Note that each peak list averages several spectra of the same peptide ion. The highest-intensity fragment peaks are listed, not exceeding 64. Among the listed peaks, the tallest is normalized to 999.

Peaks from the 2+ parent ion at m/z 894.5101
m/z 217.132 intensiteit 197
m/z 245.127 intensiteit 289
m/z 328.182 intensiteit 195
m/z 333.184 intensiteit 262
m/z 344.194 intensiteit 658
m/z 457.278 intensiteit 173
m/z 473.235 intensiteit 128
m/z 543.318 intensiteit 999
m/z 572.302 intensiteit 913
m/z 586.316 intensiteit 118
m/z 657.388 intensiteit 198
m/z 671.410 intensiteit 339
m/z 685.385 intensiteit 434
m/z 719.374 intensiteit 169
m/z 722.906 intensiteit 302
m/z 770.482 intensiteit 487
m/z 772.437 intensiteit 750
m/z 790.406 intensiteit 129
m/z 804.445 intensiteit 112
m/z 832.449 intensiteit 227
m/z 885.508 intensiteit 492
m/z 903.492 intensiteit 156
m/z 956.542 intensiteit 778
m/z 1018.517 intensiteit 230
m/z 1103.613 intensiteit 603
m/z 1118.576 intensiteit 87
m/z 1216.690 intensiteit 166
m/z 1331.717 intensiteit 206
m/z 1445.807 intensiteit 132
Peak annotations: [(217.132, "a2"), (245.127, "b2"), (328.182, "internal-VLD"), (333.184, "y2"), (344.194, "b3"), (457.278, "b4"), (543.318, "y4"), (572.302, "b5"), (657.388, "a6"), (671.410, "y5"), (685.385, "b6"), (722.906, "y12^2"), (770.482, "y6"), (772.437, "y13^2"), (804.445, "a7"), (832.449, "b7"), (885.508, "y7"), (903.492, "b8"), (956.542, "y8"), (1018.517, "b9"), (1103.613, "y9"), (1216.690, "y10"), (1331.717, "y11")]
Candidate peptides:
- MIVLDLFADVKPIWK (99%)
Theoretical neutral mass: 1787.0055 Da
Explained intensity: 92%
Order not shown by the fragments: M1-I2, P12-I13, W14-K15

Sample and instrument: The specimen is from Zea mays. Fragmented by CID.